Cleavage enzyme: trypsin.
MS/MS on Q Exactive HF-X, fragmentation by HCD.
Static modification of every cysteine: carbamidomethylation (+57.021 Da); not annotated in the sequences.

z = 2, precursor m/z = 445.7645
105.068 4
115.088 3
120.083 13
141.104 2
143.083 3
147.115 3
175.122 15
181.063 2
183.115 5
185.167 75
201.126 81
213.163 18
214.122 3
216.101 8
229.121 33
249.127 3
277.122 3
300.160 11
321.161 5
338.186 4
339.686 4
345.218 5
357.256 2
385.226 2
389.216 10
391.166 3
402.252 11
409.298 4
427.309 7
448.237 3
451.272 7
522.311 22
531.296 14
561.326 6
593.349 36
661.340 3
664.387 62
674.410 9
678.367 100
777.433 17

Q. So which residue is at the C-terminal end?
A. R (arginine).

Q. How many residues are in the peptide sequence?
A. Number of residues: 7.

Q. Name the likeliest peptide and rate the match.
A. LVFENLR
Match probability: 99%

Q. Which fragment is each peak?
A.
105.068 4 ?
115.088 3 ?
120.083 13 imm. F
141.104 2 ?
143.083 3 ?
147.115 3 ?
175.122 15 y1
181.063 2 ?
183.115 5 ?
185.167 75 a2
201.126 81 ?
213.163 18 b2
214.122 3 ?
216.101 8 ?
229.121 33 ?
249.127 3 int. FE-28
277.122 3 int. FE
300.160 11 ?
321.161 5 ?
338.186 4 ?
339.686 4 y5^2
345.218 5 ?
357.256 2 ?
385.226 2 y3-17
389.216 10 ?
391.166 3 int. FEN
402.252 11 y3
409.298 4 ?
427.309 7 ?
448.237 3 ?
451.272 7 ?
522.311 22 ?
531.296 14 y4
561.326 6 ?
593.349 36 ?
661.340 3 y5-17
664.387 62 ?
674.410 9 ?
678.367 100 y5
777.433 17 y6
Likely also present: DLAAALYR [z=2] - 229.121 = b2; 300.160 = b3; 338.186 = y2; 451.272 = y3; 522.311 = y4; 593.349 = y5; 664.387 = y6